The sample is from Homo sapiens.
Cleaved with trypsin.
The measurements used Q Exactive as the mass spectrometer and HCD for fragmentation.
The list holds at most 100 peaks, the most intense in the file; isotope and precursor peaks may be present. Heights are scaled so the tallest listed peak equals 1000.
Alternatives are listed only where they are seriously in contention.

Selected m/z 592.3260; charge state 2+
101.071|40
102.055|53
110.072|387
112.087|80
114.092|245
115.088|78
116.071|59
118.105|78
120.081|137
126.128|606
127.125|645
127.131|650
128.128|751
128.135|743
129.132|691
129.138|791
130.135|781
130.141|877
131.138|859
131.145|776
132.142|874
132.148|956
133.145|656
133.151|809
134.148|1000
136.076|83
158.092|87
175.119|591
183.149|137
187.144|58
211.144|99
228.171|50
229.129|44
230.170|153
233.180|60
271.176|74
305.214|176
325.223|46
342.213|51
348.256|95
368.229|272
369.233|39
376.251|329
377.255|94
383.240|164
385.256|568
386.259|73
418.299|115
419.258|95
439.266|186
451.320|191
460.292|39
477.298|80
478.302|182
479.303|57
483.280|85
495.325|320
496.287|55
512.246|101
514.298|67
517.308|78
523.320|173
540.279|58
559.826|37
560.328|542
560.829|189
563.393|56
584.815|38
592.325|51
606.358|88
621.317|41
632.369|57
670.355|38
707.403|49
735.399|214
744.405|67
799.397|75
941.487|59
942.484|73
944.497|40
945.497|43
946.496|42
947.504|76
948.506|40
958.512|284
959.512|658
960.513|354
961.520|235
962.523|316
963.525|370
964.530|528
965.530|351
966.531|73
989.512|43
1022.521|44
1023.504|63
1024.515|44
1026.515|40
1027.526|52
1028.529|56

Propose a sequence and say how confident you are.
[TMTpro]-AFM[Oxidation]EPLR
Certainty: 99%

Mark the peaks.
* 175.12 = y1
* 385.26 = y3
* 514.30 = y4
* 376.25 = b1
* 523.32 = b2
* 670.36 = b3
* 799.40 = b4
* 158.09 = y1-17
* 271.18 = y2-17
* 368.23 = y3-17
* 496.29 = y4-18
* 744.41 = y6-64
* 606.36 = b3-64
* 735.40 = b4-64
* 348.26 = a1
* 495.33 = a2
* 560.33 = parent-64(2+)
* 592.33 = parent(2+)
* 102.06 = E immonium
* 112.09 = R-17 immonium
* 120.08 = F immonium
* 305.21 = cleaved tag
* 126.13 = reporter ion
* 127.13 = reporter ion
* 127.13 = reporter ion
* 128.13 = reporter ion
* 128.14 = reporter ion
* 129.13 = reporter ion
* 129.14 = reporter ion
* 130.14 = reporter ion
* 130.14 = reporter ion
* 131.14 = reporter ion
* 131.15 = reporter ion
* 132.14 = reporter ion
* 132.15 = reporter ion
* 133.15 = reporter ion
* 133.15 = reporter ion
* 134.15 = reporter ion
* 369.23 = y3-17+i
* 377.26 = b1+i
* 386.26 = y3+i
* 560.83 = parent-64(2+)+i

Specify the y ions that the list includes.
y1, y3 and y4.

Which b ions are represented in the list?
b1, b2, b3 and b4.